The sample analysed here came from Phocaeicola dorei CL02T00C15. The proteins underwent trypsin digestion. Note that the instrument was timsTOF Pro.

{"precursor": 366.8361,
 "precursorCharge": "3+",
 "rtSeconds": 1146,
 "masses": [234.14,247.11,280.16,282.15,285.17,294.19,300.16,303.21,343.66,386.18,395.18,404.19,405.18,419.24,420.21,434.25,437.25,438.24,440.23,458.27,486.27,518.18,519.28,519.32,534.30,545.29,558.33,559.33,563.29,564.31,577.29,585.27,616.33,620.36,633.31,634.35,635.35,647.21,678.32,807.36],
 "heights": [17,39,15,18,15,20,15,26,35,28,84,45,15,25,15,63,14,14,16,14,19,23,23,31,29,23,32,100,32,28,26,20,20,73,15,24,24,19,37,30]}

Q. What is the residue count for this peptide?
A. 8 amino acid residues.

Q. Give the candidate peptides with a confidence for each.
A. QYEDEMKR, probability 99%

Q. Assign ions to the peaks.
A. 303.21 [y2]; 434.25 [y3]; 563.29 [y4]; 282.15 [y4²⁺]; 678.32 [y5]; 807.36 [y6]; 404.19 [y6²⁺]; 545.29 [y4-H2O]; 395.18 [y6-H2O²⁺]; 518.18 [b4-H2O]